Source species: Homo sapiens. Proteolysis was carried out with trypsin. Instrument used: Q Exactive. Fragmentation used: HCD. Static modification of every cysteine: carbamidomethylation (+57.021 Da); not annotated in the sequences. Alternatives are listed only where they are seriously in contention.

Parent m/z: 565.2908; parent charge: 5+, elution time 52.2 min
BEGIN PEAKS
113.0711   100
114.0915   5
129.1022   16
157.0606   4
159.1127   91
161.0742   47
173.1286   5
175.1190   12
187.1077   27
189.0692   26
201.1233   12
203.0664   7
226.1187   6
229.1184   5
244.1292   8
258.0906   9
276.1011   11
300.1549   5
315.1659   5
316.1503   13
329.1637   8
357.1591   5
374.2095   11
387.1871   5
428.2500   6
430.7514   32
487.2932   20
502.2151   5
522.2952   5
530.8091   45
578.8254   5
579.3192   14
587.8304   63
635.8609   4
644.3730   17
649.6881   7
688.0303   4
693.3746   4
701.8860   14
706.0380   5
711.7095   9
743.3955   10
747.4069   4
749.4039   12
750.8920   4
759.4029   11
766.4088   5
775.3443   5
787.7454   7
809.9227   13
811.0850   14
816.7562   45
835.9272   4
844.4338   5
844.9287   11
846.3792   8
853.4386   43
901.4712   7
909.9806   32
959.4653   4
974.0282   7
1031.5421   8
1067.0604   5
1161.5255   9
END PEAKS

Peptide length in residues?
Its length is 26 residues.

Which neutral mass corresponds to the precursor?
2821.418 Da, calculated as (m/z − 1.00728) × 5.

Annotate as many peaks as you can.
175.1190 y(1) +R, 747.4069 y(6), 374.2095 y(6)++, 430.7514 y(7)++ +I, 487.2932 y(8)++ +L, 530.8091 y(9)++ +S, 587.8304 y(10)++ +N, 644.3730 y(11)++ +L, 701.8860 y(12)++ +D, 759.4029 y(13)++ +D, 809.9227 y(14)++ +T, 853.4386 y(15)++ +S, 909.9806 y(16)++ +L, 974.0282 y(17)++ +K, 649.6881 y(17)+++, 1031.5421 y(18)++ +D, 688.0303 y(18)+++, 1067.0604 y(19)++ +A, 711.7095 y(19)+++, 749.4039 y(20)+++ +L, 787.7454 y(21)+++ +D, 816.7562 y(22)+++ +S, 189.0692 b(2) +GM, 276.1011 b(3) +S, 578.8254 y(10)-H2O++, 579.3192 y(10)-NH3++, 635.8609 y(11)-NH3++, 693.3746 y(12)-NH3++, 750.8920 y(13)-NH3++, 844.4338 y(15)-H2O++, 844.9287 y(15)-NH3++, 901.4712 y(16)-NH3++, 258.0906 b(3)-H2O, 357.1591 b(4)-H2O, 161.0742 a(2), 159.1127 int(SV-CO), 173.1286 int(LS-CO), 187.1077 int(SV), 201.1233 int(LS), 203.0664 int(SD), 229.1184 int(DL), 244.1292 int(DK), 300.1549 int(DLA), 315.1659 int(ADK), 316.1503 int(SDL), 387.1871 int(SDLA), 428.2500 int(LADK)

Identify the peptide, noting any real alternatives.
  GMSVSDLADKLSTDDLNSLIAHAHRR - secure

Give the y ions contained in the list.
y1, y6, y7, y8, y9, y10, y11, y12, y13, y14, y15, y16, y17, y18, y19, y20, y21 and y22.

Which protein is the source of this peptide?
MICOS complex subunit MIC60 (IMMT, Q16891), residues 386 to 411.

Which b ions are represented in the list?
b2 and b3.

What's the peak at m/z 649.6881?
Ion y(17)+++ is the peak at m/z 649.6881: the last 17 residues (KLSTDDLNSLIAHAHRR), charge 3+.